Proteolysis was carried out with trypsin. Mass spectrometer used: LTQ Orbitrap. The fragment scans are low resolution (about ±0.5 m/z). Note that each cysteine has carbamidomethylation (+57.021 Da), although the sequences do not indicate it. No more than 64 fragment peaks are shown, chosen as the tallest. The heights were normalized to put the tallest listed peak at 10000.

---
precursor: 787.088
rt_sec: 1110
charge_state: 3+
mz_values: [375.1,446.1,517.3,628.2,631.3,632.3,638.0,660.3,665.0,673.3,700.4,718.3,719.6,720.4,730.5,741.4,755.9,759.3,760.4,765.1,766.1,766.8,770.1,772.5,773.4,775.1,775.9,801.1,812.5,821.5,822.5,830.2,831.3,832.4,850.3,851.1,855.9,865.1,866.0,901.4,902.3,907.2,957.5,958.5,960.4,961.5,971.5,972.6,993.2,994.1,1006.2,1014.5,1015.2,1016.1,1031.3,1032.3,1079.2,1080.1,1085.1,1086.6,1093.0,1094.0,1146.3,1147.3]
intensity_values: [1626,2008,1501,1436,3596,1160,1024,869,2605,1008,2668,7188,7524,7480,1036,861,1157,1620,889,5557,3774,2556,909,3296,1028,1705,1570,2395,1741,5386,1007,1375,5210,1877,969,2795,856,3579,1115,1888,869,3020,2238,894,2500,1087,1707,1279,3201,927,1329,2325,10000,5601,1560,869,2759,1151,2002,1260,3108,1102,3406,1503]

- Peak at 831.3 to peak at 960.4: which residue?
  The spacing comes out at 129.1. That corresponds to glutamate (E), residue mass 129.0.

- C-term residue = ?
  R, arginine.

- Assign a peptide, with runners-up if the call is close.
  - TTKSELVAAIAKDAELSNAAAER [very strong]

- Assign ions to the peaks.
  375.1 -> y(3) | 446.1 -> y(4) | 517.3 -> y(5) | 631.3 -> y(6) | 632.3 -> y(6) iso1 | 638.0 -> y(12)(2+) | 660.3 -> b(6) | 665.0 -> b(13)(2+) | 673.3 -> y(13)(2+) | 700.4 -> b(14)(2+) | 718.3 -> y(7) | 759.3 -> b(7) | 760.4 -> b(7) iso1 | 765.1 -> b(15)(2+) | 801.1 -> y(16)(2+) | 821.5 -> b(16)(2+) | 831.3 -> y(8) | 832.4 -> y(8) iso1 | 850.3 -> y(17)(2+) | 865.1 -> b(17)(2+) | 901.4 -> b(9) | 902.3 -> b(9) iso1 | 907.2 -> y(18)(2+) | 957.5 -> b(19)(2+) | 960.4 -> y(9) | 961.5 -> y(9) iso1 | 971.5 -> y(19)(2+) | 993.2 -> b(20)(2+) | 1014.5 -> b(10) | 1015.2 -> y(20)(2+) | 1079.2 -> y(21)(2+) | 1093.0 -> b(22)(2+)

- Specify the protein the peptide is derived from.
  DNA-binding protein (hupB_1, A0A1C0XDT8, Ralstonia pickettii), residues 2 to 24.

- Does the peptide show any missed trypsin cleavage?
  Missed cleavages: 2; C-terminal to K3 and K12.

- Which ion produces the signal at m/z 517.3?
  mz=517.3; ion=y(5); description=the last 5 residues (AAAER), charge 1+

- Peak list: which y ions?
  y3, y4, y5, y6, y7, y8, y9, y12, y13, y16, y17, y18, y19, y20 and y21.